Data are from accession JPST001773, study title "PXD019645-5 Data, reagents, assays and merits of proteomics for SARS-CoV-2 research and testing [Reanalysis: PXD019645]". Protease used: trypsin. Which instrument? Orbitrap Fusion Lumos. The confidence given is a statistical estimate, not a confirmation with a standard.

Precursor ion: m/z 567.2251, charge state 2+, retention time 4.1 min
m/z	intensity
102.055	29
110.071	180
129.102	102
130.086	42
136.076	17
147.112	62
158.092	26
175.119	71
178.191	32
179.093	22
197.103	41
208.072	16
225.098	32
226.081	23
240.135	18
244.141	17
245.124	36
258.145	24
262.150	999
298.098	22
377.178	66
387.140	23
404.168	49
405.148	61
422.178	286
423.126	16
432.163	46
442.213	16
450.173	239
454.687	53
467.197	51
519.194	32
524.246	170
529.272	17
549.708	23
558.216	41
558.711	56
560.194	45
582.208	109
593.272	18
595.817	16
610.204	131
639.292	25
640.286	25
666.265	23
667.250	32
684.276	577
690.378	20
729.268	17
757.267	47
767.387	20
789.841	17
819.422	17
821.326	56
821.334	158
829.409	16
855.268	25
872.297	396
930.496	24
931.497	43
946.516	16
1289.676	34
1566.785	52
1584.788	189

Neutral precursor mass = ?
(m/z − 1.00728) × 2 = 1132.436 Da.

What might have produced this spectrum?
[Gln->pyro-Glu]-QNSHC[Carbamidomethyl]FDSR (99%)

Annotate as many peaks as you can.
immonium H (110.071), y_1-NH3 (158.092), y_1 (175.119), int SH-CO (197.103), b_2-H2O (208.072), int SH (225.098), b_2 (226.081), y_2-H2O (244.141), y_2-NH3 (245.124), y_2 (262.150), int HC[Carbamidomethyl] (298.098), y_3 (377.178), a_4 (422.178), b_4-H2O (432.163), b_4 (450.173), y_7++ (454.687), y_4 (524.246), precursor-H2O++ (558.216), precursor-NH3++ (558.711), int HC[Carbamidomethyl]FD (560.194), a_5 (582.208), b_5 (610.204), y_5-H2O (666.265), y_5-NH3 (667.250), y_5 (684.276), b_6 (757.267), y_6 (821.334), b_7-NH3 (855.268), b_7 (872.297)

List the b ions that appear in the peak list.
b2, b4, b5, b6 and b7.